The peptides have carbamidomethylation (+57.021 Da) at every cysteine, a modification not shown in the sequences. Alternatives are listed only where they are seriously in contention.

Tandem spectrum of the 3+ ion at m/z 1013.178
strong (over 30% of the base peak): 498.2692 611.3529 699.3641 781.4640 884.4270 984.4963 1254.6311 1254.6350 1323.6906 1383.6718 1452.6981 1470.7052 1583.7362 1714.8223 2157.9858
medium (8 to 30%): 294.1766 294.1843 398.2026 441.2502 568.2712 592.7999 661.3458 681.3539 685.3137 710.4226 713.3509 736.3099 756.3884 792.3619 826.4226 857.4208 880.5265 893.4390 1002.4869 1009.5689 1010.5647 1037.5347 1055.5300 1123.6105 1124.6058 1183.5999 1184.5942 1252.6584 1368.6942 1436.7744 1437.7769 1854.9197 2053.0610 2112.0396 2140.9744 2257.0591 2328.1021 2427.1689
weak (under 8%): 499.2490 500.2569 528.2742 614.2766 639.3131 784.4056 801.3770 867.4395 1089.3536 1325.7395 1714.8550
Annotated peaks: y2 +FK at 294.18 | y3 +F at 441.25 | y4 +G at 498.27 | y5 +I at 611.35 | y6 +V at 710.42 | y7 +A at 781.46 | y8 +V at 880.53 | y9 +E at 1009.57 | y10 +N at 1123.61 | y20 at 2112.04 | b5 at 398.20 | b6 +T at 499.25 | b24 at 2328.10 | b25 +V at 2427.17 | b22-NH3 at 2140.97 | y10 iso1 at 1124.61
Assignment: TGPAATKLGEVTEAESMIAGNEVAVIGFFK
Conf.: 0.90
Calculated monoisotopic mass: 3036.5478 Da | Share of listed intensity explained: 27% | Bond coverage: 12 of 29 | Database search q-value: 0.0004 | Stretches of unproven order: T1-A5, K7-E10, V11-G20, F29-K30

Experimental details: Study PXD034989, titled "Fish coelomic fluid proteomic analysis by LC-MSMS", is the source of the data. The digest was prepared with trypsin. Data acquired on timsTOF Pro.